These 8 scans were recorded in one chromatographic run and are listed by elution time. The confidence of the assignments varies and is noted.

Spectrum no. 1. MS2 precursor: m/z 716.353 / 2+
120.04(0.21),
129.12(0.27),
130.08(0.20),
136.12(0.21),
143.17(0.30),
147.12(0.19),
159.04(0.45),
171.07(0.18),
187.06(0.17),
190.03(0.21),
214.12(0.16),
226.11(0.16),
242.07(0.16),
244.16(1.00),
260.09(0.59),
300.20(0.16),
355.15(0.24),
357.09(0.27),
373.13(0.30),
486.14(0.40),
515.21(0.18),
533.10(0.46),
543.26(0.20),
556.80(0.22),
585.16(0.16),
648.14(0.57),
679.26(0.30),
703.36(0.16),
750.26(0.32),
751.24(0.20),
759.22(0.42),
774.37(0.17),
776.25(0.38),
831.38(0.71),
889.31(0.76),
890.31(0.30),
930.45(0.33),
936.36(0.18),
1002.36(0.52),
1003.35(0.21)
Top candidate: GIMQLIQN(deam)C(cam)EPK
Reliability: 0.99
Other possibilities: n/a
Assigned peaks:
120.04(0.21) [none],
129.12(0.27) [none],
130.08(0.20) [none],
136.12(0.21) [none],
143.17(0.30) [a2],
147.12(0.19) [y1],
159.04(0.45) [none],
171.07(0.18) [b2],
187.06(0.17) [none],
190.03(0.21) [none],
214.12(0.16) [none],
226.11(0.16) [y2-H2O],
242.07(0.16) [none],
244.16(1.00) [y2],
260.09(0.59) [none],
300.20(0.16) [none],
355.15(0.24) [y3-H2O],
357.09(0.27) [none],
373.13(0.30) [y3],
486.14(0.40) [none],
515.21(0.18) [a5],
533.10(0.46) [y4],
543.26(0.20) [b5],
556.80(0.22) [y9-H2O++],
585.16(0.16) [none],
648.14(0.57) [y5],
679.26(0.30) [none],
703.36(0.16) [none],
750.26(0.32) [none],
751.24(0.20) [none],
759.22(0.42) [y6-NH3],
774.37(0.17) [none],
776.25(0.38) [y6],
831.38(0.71) [none],
889.31(0.76) [y7],
890.31(0.30) [y7 isotope],
930.45(0.33) [none],
936.36(0.18) [none],
1002.36(0.52) [y8],
1003.35(0.21) [y8 isotope]

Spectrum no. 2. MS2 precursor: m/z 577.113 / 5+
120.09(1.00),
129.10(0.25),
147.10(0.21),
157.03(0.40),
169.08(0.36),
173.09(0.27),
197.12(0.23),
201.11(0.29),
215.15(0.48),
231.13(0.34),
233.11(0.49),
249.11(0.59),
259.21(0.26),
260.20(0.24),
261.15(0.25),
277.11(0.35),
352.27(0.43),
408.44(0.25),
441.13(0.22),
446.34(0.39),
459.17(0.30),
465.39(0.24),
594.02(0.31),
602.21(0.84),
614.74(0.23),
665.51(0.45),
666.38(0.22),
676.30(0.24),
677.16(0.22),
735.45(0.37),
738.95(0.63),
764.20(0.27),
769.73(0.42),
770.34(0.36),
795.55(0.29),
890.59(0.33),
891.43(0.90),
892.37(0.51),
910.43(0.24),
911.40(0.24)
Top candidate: EFLSPPAN(deam)HGQLLFTSLHPVQGHILK
Reliability: 0.70
Other possibilities: EFLSPPANHGQ(deam)LLFTSLHPVQGHILK (0.15)
Same sequence; the site is what is uncertain.
Assigned peaks (best match):
120.09(1.00) [F immonium],
129.10(0.25) [y1-H2O],
147.10(0.21) [y1],
157.03(0.40) [none],
169.08(0.36) [none],
173.09(0.27) [none],
197.12(0.23) [none],
201.11(0.29) [none],
215.15(0.48) [none],
231.13(0.34) [none],
233.11(0.49) [none],
249.11(0.59) [a2],
259.21(0.26) [b2-H2O],
260.20(0.24) [none],
261.15(0.25) [none],
277.11(0.35) [b2],
352.27(0.43) [none],
408.44(0.25) [none],
441.13(0.22) [none],
446.34(0.39) [y8++],
459.17(0.30) [none],
465.39(0.24) [none],
594.02(0.31) [none],
602.21(0.84) [none],
614.74(0.23) [y11++],
665.51(0.45) [y12++],
666.38(0.22) [none],
676.30(0.24) [none],
677.16(0.22) [none],
735.45(0.37) [none],
738.95(0.63) [y13++],
764.20(0.27) [none],
769.73(0.42) [none],
770.34(0.36) [y21+++],
795.55(0.29) [y14++],
890.59(0.33) [none],
891.43(0.90) [y8],
892.37(0.51) [y8 isotope],
910.43(0.24) [none],
911.40(0.24) [none]

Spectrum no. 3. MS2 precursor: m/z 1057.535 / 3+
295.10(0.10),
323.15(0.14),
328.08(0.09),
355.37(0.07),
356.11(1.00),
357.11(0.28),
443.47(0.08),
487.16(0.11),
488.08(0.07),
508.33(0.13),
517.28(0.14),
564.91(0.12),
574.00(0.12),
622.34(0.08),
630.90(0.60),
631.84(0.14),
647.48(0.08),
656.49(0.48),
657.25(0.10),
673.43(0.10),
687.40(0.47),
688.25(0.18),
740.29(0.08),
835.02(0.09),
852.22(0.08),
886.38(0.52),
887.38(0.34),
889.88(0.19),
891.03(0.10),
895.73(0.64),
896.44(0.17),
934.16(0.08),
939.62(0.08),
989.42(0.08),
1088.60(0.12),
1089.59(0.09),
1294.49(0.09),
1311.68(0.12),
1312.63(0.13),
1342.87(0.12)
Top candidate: C(pyrocam)IVMPPQWGTHQTINLPNTLPTHQYLK
Reliability: 0.40
Other possibilities: n/a
Assigned peaks:
295.10(0.10) [none],
323.15(0.14) [none],
328.08(0.09) [a3],
355.37(0.07) [none],
356.11(1.00) [b3],
357.11(0.28) [b3 isotope],
443.47(0.08) [none],
487.16(0.11) [b4],
488.08(0.07) [none],
508.33(0.13) [none],
517.28(0.14) [none],
564.91(0.12) [none],
574.00(0.12) [none],
622.34(0.08) [none],
630.90(0.60) [none],
631.84(0.14) [none],
647.48(0.08) [y11-H2O++],
656.49(0.48) [y11++],
657.25(0.10) [none],
673.43(0.10) [y17+++],
687.40(0.47) [none],
688.25(0.18) [none],
740.29(0.08) [none],
835.02(0.09) [none],
852.22(0.08) [none],
886.38(0.52) [y7],
887.38(0.34) [y7 isotope],
889.88(0.19) [none],
891.03(0.10) [none],
895.73(0.64) [y23+++],
896.44(0.17) [none],
934.16(0.08) [none],
939.62(0.08) [none],
989.42(0.08) [none],
1088.60(0.12) [y19++],
1089.59(0.09) [none],
1294.49(0.09) [y22++ or y11-NH3],
1311.68(0.12) [y11],
1312.63(0.13) [y11 isotope],
1342.87(0.12) [y23++]

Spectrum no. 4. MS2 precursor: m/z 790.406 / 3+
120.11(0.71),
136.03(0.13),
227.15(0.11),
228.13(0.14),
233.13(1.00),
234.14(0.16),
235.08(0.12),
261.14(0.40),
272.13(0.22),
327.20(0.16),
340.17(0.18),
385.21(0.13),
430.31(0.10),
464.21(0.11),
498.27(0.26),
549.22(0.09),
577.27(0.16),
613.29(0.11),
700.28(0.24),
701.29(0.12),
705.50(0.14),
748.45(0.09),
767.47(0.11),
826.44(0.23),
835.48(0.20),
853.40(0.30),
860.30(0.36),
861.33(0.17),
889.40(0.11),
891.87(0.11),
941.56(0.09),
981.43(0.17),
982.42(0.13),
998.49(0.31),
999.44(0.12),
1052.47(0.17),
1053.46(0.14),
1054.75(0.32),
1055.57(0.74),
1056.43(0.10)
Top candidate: FIINVIHPTN(deam)DMLC(cam)SDIIPR
Reliability: 0.85
Other possibilities: FIIN(deam)VIHPTNDMLC(cam)SDIIPR (0.05)
Same sequence; the site is what is uncertain.
Assigned peaks (best match):
120.11(0.71) [F immonium],
136.03(0.13) [none],
227.15(0.11) [none],
228.13(0.14) [none],
233.13(1.00) [a2],
234.14(0.16) [none],
235.08(0.12) [none],
261.14(0.40) [b2],
272.13(0.22) [y2],
327.20(0.16) [none],
340.17(0.18) [none],
385.21(0.13) [y3],
430.31(0.10) [none],
464.21(0.11) [none],
498.27(0.26) [y4],
549.22(0.09) [none],
577.27(0.16) [none],
613.29(0.11) [y5],
700.28(0.24) [y6 or b6],
701.29(0.12) [none],
705.50(0.14) [none],
748.45(0.09) [none],
767.47(0.11) [none],
826.44(0.23) [b14-H2O++ or y14-H2O++],
835.48(0.20) [y14++ or b14++],
853.40(0.30) [none],
860.30(0.36) [y7],
861.33(0.17) [y7 isotope],
889.40(0.11) [none],
891.87(0.11) [y15++],
941.56(0.09) [y16++],
981.43(0.17) [none],
982.42(0.13) [none],
998.49(0.31) [y17++],
999.44(0.12) [none],
1052.47(0.17) [none],
1053.46(0.14) [none],
1054.75(0.32) [y18++],
1055.57(0.74) [none],
1056.43(0.10) [none]

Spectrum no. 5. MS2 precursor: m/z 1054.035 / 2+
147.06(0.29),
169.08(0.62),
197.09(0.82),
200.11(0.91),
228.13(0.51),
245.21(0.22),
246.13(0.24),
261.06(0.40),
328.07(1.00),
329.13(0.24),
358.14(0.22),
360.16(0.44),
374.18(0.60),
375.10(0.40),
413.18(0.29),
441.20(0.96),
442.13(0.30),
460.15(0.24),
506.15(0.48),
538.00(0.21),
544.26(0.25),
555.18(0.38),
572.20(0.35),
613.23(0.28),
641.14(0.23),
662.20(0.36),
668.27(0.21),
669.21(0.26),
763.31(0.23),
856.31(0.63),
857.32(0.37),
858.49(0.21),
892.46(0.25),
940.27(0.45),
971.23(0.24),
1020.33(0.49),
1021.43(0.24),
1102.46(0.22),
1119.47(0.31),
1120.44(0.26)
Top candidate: NIPVMLMSTVQETGVMEVK picked at isotope +1
Reliability: 0.99
Other possibilities: n/a
Assigned peaks:
147.06(0.29) [y1],
169.08(0.62) [none],
197.09(0.82) [none],
200.11(0.91) [a2],
228.13(0.51) [b2],
245.21(0.22) [none],
246.13(0.24) [y2],
261.06(0.40) [none],
328.07(1.00) [none],
329.13(0.24) [none],
358.14(0.22) [y3-NH3],
360.16(0.44) [none],
374.18(0.60) [none],
375.10(0.40) [none],
413.18(0.29) [none],
441.20(0.96) [none],
442.13(0.30) [none],
460.15(0.24) [none],
506.15(0.48) [y4],
538.00(0.21) [none],
544.26(0.25) [none],
555.18(0.38) [b5],
572.20(0.35) [none],
613.23(0.28) [none],
641.14(0.23) [none],
662.20(0.36) [y6],
668.27(0.21) [b6],
669.21(0.26) [none],
763.31(0.23) [y7],
856.31(0.63) [none],
857.32(0.37) [none],
858.49(0.21) [none],
892.46(0.25) [y8],
940.27(0.45) [none],
971.23(0.24) [none],
1020.33(0.49) [y9],
1021.43(0.24) [y9 isotope],
1102.46(0.22) [y10-NH3],
1119.47(0.31) [y10],
1120.44(0.26) [y10 isotope]

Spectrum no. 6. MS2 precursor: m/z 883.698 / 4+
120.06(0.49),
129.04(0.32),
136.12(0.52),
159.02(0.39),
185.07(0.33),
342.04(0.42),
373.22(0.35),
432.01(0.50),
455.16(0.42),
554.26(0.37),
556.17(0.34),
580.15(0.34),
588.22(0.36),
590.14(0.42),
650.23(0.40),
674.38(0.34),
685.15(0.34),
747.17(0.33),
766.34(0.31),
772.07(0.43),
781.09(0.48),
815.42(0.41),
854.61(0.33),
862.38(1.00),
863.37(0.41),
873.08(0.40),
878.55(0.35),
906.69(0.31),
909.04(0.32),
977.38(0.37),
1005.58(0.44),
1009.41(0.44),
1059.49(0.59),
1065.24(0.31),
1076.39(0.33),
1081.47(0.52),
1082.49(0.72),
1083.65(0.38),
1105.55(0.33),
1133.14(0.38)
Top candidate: N(deam)GPVWKPPIANFYTQGMPDELVVDPDAPVVHK
Reliability: 0.70
Other possibilities: NGPVWKPPIAN(deam)FYTQGMPDELVVDPDAPVVHK (0.15)
Assigned peaks (best match):
120.06(0.49) [F immonium],
129.04(0.32) [y1-H2O],
136.12(0.52) [Y immonium],
159.02(0.39) [W immonium],
185.07(0.33) [none],
342.04(0.42) [b6++],
373.22(0.35) [none],
432.01(0.50) [none],
455.16(0.42) [none],
554.26(0.37) [none],
556.17(0.34) [none],
580.15(0.34) [none],
588.22(0.36) [none],
590.14(0.42) [none],
650.23(0.40) [y6],
674.38(0.34) [none],
685.15(0.34) [none],
747.17(0.33) [none],
766.34(0.31) [none],
772.07(0.43) [none],
781.09(0.48) [none],
815.42(0.41) [none],
854.61(0.33) [none],
862.38(1.00) [y8],
863.37(0.41) [y8 isotope],
873.08(0.40) [none],
878.55(0.35) [none],
906.69(0.31) [none],
909.04(0.32) [none],
977.38(0.37) [y9],
1005.58(0.44) [none],
1009.41(0.44) [none],
1059.49(0.59) [none],
1065.24(0.31) [none],
1076.39(0.33) [y10],
1081.47(0.52) [none],
1082.49(0.72) [none],
1083.65(0.38) [none],
1105.55(0.33) [y20++],
1133.14(0.38) [none]

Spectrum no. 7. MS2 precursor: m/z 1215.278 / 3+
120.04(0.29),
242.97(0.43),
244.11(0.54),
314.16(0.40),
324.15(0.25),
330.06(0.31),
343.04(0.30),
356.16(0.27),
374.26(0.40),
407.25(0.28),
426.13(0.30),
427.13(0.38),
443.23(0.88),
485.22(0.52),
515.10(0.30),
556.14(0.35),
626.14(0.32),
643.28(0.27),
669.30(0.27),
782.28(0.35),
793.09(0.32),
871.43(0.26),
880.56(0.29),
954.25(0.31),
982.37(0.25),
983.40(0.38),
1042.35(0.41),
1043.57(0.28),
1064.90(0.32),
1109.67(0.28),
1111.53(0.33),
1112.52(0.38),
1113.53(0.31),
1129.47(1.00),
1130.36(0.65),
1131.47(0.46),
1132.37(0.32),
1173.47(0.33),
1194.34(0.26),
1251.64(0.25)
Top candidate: IEAEILEASEGGTSQLMLADPHVVEN(deam)GFAFIGGLK
Reliability: 0.40
Other possibilities: n/a
Assigned peaks:
120.04(0.29) [F immonium],
242.97(0.43) [none],
244.11(0.54) [y5++],
314.16(0.40) [b3],
324.15(0.25) [none],
330.06(0.31) [none],
343.04(0.30) [none],
356.16(0.27) [y4-H2O],
374.26(0.40) [y4],
407.25(0.28) [none],
426.13(0.30) [none],
427.13(0.38) [none],
443.23(0.88) [b4],
485.22(0.52) [none],
515.10(0.30) [none],
556.14(0.35) [none],
626.14(0.32) [none],
643.28(0.27) [none],
669.30(0.27) [b6],
782.28(0.35) [y22+++],
793.09(0.32) [none],
871.43(0.26) [b17-H2O++],
880.56(0.29) [b17++],
954.25(0.31) [none],
982.37(0.25) [none],
983.40(0.38) [none],
1042.35(0.41) [none],
1043.57(0.28) [none],
1064.90(0.32) [y20++],
1109.67(0.28) [none],
1111.53(0.33) [none],
1112.52(0.38) [none],
1113.53(0.31) [none],
1129.47(1.00) [y21++],
1130.36(0.65) [none],
1131.47(0.46) [none],
1132.37(0.32) [none],
1173.47(0.33) [none],
1194.34(0.26) [none],
1251.64(0.25) [y24++]

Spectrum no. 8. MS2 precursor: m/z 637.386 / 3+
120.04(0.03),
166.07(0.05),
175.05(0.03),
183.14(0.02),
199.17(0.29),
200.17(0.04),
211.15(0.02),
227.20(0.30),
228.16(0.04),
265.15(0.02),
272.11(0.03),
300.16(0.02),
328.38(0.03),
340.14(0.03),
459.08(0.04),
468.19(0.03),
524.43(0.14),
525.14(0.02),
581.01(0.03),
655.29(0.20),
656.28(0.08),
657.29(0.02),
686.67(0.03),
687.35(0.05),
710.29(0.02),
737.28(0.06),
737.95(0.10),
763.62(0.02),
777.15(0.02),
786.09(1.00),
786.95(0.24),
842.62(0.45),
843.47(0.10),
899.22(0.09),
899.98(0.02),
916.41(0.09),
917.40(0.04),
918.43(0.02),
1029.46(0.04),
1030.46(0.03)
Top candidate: LLLPTVLLLAADPVANVR plus a sodium ion in place of a proton (+21.982 Da), site not determined
Reliability: 0.90
Other possibilities: n/a
Assigned peaks:
120.04(0.03) [none],
166.07(0.05) [none],
175.05(0.03) [y1],
183.14(0.02) [none],
199.17(0.29) [a2],
200.17(0.04) [none],
211.15(0.02) [none],
227.20(0.30) [b2],
228.16(0.04) [none],
265.15(0.02) [none],
272.11(0.03) [none],
300.16(0.02) [none],
328.38(0.03) [y6++],
340.14(0.03) [b3],
459.08(0.04) [none],
468.19(0.03) [none],
524.43(0.14) [y10++ or b10++],
525.14(0.02) [none],
581.01(0.03) [y11++],
655.29(0.20) [y6],
656.28(0.08) [y6 isotope],
657.29(0.02) [none],
686.67(0.03) [y13++],
687.35(0.05) [none],
710.29(0.02) [none],
737.28(0.06) [y14++],
737.95(0.10) [none],
763.62(0.02) [none],
777.15(0.02) [none],
786.09(1.00) [y15++],
786.95(0.24) [none],
842.62(0.45) [y16++],
843.47(0.10) [none],
899.22(0.09) [y17++],
899.98(0.02) [none],
916.41(0.09) [y9-H2O],
917.40(0.04) [none],
918.43(0.02) [none],
1029.46(0.04) [none],
1030.46(0.03) [none]

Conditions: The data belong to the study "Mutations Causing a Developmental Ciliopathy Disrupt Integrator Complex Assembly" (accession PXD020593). The study covers Drosophila melanogaster and Homo sapiens. The study identifies INTS13 germline variants in families with an oral-facial-digital ciliopathy and tests how they affect Integrator complex assembly. These runs are affinity pull-downs from nuclear extracts of S2 cells expressing tagged wild-type INTS13, the two patient-derived INTS13 variants, or INTS15, compared with control pull-downs, to identify co-purifying Integrator subunits. The protease here was trypsin. MS used: Orbitrap Fusion. Fragment masses are of low resolution, good to about 0.5 m/z.